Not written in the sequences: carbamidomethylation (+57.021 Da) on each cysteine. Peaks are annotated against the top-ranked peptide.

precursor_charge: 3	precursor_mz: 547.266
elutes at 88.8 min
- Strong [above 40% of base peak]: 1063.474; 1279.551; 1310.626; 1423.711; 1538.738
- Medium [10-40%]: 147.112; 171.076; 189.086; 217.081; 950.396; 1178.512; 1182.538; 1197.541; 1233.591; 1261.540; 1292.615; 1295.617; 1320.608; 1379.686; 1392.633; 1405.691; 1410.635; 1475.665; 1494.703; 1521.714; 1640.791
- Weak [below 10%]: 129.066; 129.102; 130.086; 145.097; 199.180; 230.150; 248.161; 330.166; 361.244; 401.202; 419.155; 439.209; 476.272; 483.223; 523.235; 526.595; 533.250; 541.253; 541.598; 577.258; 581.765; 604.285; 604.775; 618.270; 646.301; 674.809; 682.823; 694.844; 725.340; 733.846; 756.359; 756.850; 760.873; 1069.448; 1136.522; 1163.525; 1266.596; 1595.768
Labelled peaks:
| m/z | ion |
|---|---|
| 129.10 | y1-H2O+ |
| 130.09 | y1-NH3+ |
| 147.11 | y1+ |
| 189.09 | a2+ |
| 217.08 | b2+ |
| 230.15 | y2-H2O+ |
| 248.16 | y2+ |
| 330.17 | b3+ |
| 361.24 | y3+ |
| 401.20 | int(ADLT) |
| 476.27 | y4+ |
| 533.25 | y10-H2O++ |
| 760.87 | y14-H2O++ |
| 1197.54 | y11+ |
| 1261.54 | b12-H2O+ |
| 1279.55 | b12+ |
| 1292.62 | y12-H2O+ |
| 1310.63 | y12+ |
| 1392.63 | b13+ |
| 1405.69 | y13-H2O+ |
| 1423.71 | y13+ |
| 1475.67 | b14-H2O+ |
| 1521.71 | y14-NH3+ |
| 1538.74 | y14+ |
Likeliest peptide: TDLINAVAEQADLTK, carrying a calcium ion in place of two protons (+37.947 Da) at an undetermined site, probability 0.90
Protein match: DNA-binding protein HU (hup, Q99U17) | Protein positions: 4-18 | Protein's organism: Staphylococcus aureus | Neutral mass: 1638.776 Da

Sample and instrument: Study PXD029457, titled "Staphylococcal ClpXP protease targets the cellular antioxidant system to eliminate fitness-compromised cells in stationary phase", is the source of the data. The material is from Staphylococcus aureus. Proteolytic enzyme: trypsin. Mass spectrometer: Orbitrap Fusion Lumos.